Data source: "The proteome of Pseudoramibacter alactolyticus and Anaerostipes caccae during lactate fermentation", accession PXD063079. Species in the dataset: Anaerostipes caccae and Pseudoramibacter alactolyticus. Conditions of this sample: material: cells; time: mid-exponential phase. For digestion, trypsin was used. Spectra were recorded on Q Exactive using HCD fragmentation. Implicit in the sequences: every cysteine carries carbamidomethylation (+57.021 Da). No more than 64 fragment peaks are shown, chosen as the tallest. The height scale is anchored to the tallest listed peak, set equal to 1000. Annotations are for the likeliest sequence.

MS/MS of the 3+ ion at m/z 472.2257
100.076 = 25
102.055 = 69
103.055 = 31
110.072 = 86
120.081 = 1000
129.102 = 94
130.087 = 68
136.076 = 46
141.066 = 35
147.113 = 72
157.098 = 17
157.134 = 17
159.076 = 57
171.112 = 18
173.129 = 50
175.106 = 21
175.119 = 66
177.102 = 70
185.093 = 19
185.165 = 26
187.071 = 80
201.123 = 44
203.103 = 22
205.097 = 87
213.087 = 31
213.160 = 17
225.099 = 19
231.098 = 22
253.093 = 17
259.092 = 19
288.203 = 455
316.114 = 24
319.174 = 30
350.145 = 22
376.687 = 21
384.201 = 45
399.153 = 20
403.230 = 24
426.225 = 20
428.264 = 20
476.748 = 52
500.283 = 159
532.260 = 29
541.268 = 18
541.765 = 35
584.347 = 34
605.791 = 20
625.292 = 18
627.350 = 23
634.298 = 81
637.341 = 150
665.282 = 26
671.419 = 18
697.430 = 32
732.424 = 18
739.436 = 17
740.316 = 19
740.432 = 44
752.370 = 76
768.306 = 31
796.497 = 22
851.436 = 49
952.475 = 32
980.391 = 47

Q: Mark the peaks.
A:
| m/z | ion |
|---|---|
| 102.055 | imm(E) |
| 110.072 | imm(H) |
| 120.081 | imm(F) |
| 159.076 | int(GE-CO) |
| 173.129 | int(TV-CO) |
| 175.119 | y1+ |
| 177.102 | a2+ |
| 185.093 | int(PD-CO) |
| 187.071 | int(GE) |
| 201.123 | int(TV) |
| 203.103 | int(ET-CO) |
| 205.097 | b2+ |
| 213.087 | int(PD) |
| 225.099 | int(DH-CO) |
| 231.098 | int(ET) |
| 253.093 | int(DH) |
| 259.092 | int(EE) |
| 288.203 | y2+ |
| 316.114 | int(GEE) |
| 319.174 | y5++ |
| 350.145 | int(DHP) |
| 376.687 | y6++ |
| 403.230 | y3+ |
| 426.225 | y7++ |
| 476.748 | y8++ |
| 500.283 | y4+ |
| 532.260 | y9-H2O++ |
| 541.268 | y9++ |
| 605.791 | y10++ |
| 625.292 | y11-H2O++ |
| 634.298 | y11++ |
| 637.341 | y5+ |
| 752.370 | y6+ |
| 851.436 | y7+ |

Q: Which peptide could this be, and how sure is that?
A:
1. FGEETVDHPDIR (99%)

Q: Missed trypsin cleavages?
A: The peptide contains none.

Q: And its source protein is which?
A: Uncharacterized protein (ANACAC_01344, B0MCQ2, Anaerostipes caccae), residues 120 to 131.

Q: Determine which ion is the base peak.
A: m/z 120.081, ion imm(F), the immonium ion of phenylalanine.

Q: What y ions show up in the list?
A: y1, y2, y3, y4, y5, y6, y7, y8, y9, y10 and y11.